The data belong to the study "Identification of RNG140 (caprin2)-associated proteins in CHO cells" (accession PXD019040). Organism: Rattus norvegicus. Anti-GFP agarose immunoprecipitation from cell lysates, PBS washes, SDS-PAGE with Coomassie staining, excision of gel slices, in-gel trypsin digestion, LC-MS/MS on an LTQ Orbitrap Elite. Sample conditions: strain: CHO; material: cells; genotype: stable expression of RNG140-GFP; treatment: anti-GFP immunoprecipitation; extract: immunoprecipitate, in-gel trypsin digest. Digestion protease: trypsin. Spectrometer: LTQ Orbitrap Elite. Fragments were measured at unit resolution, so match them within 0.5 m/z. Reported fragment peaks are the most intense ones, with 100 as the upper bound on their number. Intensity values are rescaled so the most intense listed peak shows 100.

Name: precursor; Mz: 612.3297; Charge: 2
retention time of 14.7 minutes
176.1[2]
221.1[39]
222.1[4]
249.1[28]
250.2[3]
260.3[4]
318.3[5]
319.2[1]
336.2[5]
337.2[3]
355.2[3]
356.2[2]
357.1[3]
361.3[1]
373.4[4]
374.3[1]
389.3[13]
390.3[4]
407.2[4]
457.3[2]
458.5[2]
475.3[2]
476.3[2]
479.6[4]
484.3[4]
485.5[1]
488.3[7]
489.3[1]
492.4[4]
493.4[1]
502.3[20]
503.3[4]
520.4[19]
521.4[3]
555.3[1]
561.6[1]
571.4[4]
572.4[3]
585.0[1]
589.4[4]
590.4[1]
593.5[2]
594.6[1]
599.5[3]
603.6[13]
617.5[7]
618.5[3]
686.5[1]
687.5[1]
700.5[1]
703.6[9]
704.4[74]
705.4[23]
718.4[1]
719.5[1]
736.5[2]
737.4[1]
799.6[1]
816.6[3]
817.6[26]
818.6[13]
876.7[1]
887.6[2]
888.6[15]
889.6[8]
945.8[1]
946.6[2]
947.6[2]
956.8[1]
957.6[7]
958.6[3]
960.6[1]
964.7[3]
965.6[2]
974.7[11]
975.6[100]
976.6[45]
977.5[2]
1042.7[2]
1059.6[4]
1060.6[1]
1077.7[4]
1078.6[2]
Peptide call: TFSALSQ(+0.98)DLLK, confident
Calculated mass: 1222.6445 Da | Cleavages seen: 8 of 10 | Protein: Caprin family member 2 (Caprin2, A0ABK0M449) | Protein positions: 192-202
Explained peaks:
260.3 → y2
373.4 → y3
617.5 → y5
704.4 → y6
817.6 → y7
888.6 → y8
975.6 → y9
249.1 → b2
336.2 → b3
407.2 → b4
520.4 → b5
1077.7 → b10
599.5 → y5-18
957.6 → y9-18
318.3 → b3-18
389.3 → b4-18
502.3 → b5-18
589.4 → b6-18
946.6 → b9-18
1059.6 → b10-18
221.1 → a2
492.4 → a5
603.6 → parent-18^2
374.3 → y3 13C
390.3 → b4-18 13C
503.3 → b5-18 13C
521.4 → b5 13C
590.4 → b6-18 13C
618.5 → y5 13C
705.4 → y6 13C
818.6 → y7 13C
889.6 → y8 13C
976.6 → y9 13C
1078.6 → b10 13C